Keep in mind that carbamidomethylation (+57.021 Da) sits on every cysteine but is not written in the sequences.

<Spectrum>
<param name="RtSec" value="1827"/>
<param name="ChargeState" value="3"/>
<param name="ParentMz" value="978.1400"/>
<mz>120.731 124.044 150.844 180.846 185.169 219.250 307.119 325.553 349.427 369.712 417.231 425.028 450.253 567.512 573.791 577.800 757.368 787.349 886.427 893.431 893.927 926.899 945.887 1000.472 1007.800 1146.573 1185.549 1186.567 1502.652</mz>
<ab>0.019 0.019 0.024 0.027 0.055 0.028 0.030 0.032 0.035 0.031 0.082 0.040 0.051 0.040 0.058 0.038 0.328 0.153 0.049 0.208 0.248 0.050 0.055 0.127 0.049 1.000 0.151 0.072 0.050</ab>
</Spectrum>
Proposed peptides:
- NLMGTFN[+0.9840]VIRLVAGEMGQNEPDQGGQR (0.20)
- N[+0.9840]LMGTFNVIRLVAGEMGQNEPDQGGQR (0.15)
- NLMGTFNVIRLVAGEMGQN[+0.9840]EPDQGGQR (0.10)
- NLMGTFNVIRLVAGEMGQNEPDQGGQR at M+1 (0.05)
Measured neutral mass: 2931.398 Da
Peak identities (top candidate): y7 at 757.368, y17++ 13C at 893.927, y17++ at 893.431, y15++ at 787.349, b22-H2O++ at 1185.549, y14 at 1502.652

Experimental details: The origin of the sample is Homo sapiens. Precursors were fragmented using HCD.